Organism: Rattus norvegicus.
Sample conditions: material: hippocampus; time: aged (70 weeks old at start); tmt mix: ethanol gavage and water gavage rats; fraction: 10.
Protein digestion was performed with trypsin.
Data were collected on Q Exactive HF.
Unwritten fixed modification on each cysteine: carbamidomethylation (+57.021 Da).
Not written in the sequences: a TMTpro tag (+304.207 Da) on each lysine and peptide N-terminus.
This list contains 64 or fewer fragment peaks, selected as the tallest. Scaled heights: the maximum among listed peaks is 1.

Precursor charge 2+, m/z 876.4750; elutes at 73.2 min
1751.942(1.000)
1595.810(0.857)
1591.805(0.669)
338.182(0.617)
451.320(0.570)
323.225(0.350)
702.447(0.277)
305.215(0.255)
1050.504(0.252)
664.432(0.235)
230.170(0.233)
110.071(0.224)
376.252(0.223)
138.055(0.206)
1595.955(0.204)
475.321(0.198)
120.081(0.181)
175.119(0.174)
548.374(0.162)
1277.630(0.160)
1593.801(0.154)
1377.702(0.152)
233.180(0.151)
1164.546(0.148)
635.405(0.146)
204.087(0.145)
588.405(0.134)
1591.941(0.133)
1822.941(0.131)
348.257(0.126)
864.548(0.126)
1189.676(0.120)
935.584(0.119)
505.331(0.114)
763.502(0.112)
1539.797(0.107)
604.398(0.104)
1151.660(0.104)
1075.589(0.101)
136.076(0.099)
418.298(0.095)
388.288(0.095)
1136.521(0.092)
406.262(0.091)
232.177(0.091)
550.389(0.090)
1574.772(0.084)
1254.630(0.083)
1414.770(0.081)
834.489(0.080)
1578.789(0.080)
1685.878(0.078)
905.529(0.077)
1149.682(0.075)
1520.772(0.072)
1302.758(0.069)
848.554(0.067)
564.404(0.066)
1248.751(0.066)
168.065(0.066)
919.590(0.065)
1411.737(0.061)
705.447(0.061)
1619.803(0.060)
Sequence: AVLNPLCQVDYR
Estimated confidence: 0.99
Also possible: none found
Formula: C71[13C]7H127N19[15N]2O22S
Mass error: -0.4 ppm
Matched intensity: 33%
Bonds covered: 6 of 11
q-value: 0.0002
Explained peaks: Y immonium at 136.076, y1 at 175.119, intact tag at 305.215, y2 at 338.182, a1 at 348.257, b1 at 376.252, b2 at 475.321, b3 at 588.405, b4 at 702.447, y8 at 1050.504, y9 at 1164.546, y10 at 1277.630, b10 at 1414.770, precursor at 1751.942